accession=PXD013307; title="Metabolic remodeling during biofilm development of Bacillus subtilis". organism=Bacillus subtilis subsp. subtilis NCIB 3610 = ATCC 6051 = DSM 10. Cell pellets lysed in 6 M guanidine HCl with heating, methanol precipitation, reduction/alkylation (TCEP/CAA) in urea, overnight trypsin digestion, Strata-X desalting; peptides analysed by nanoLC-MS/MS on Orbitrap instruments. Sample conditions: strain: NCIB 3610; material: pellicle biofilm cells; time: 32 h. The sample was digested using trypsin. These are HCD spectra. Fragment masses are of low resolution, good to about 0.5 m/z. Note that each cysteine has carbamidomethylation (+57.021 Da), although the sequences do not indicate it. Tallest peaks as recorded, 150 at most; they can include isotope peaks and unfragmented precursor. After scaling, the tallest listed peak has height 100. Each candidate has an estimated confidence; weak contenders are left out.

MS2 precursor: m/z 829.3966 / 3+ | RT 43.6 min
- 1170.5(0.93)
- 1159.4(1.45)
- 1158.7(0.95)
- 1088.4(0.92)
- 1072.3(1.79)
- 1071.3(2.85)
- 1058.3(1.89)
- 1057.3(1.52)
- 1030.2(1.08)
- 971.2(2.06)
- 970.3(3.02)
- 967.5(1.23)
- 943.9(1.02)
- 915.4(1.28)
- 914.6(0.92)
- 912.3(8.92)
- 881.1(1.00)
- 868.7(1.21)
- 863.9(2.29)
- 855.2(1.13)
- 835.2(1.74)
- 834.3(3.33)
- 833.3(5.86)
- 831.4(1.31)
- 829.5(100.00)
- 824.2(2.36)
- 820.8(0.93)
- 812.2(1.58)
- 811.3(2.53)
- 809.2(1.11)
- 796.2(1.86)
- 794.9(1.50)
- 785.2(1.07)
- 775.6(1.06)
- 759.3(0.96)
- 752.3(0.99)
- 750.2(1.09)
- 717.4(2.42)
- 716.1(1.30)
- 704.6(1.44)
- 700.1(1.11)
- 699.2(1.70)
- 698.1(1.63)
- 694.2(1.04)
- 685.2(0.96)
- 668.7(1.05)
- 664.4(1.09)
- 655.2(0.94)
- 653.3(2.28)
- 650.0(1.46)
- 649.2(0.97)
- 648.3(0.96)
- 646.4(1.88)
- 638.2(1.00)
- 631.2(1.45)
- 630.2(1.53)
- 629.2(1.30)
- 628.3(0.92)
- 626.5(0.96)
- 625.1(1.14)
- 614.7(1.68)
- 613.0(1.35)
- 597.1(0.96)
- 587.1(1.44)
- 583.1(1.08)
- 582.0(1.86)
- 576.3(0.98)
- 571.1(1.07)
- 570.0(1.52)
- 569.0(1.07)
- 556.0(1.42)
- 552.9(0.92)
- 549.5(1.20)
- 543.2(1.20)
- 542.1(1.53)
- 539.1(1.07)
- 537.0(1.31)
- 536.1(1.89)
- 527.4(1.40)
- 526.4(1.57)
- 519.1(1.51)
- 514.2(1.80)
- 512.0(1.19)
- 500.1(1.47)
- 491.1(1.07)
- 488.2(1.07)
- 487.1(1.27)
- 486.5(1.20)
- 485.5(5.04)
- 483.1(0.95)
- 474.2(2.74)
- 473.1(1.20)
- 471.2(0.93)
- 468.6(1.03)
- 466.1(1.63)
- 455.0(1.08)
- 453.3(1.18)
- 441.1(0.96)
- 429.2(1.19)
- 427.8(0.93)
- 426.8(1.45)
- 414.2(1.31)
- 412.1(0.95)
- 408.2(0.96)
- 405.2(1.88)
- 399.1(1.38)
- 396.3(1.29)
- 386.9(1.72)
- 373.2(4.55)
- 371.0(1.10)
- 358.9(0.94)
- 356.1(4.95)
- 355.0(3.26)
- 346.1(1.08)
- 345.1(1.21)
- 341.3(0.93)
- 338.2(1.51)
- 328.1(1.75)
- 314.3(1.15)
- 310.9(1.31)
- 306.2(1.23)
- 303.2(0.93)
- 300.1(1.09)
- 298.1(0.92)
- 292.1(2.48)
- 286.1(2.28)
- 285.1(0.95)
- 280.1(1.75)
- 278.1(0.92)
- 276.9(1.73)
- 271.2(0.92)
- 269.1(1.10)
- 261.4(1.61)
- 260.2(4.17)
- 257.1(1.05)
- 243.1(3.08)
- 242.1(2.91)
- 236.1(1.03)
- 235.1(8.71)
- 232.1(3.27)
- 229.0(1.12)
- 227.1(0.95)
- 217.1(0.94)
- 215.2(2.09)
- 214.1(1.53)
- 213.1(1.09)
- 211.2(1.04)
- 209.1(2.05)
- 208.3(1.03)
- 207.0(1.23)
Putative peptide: QMIYQPHAFEAVTHGYFYQR (very high)
Modifications: none
Theoretical neutral mass: 2485.1637 Da
Intensity explained: 16%
Bonds covered: 11 of 19
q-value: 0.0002
From protein: Cell wall hydrolase CwlJ (cwlJ, P42249)
Protein positions: 56-75
Species: Bacillus subtilis
Observed mass: 2485.168 Da
Residues whose order the peaks leave open: Q1-M2, P6-H7, A8-A11, G15-F17, Q19-R20
Fragment annotation:
232.1 a2
260.2 b2
303.2 y2
345.1 a3
356.1 b3-NH3
373.2 b3
466.1 y3
536.1 b4
664.4 b5
794.9 y13++
833.3 y6
834.3 y6 isotope
912.3 y15++
970.3 y7
971.2 y7 isotope
1071.3 y8
1072.3 y8 isotope
1170.5 y9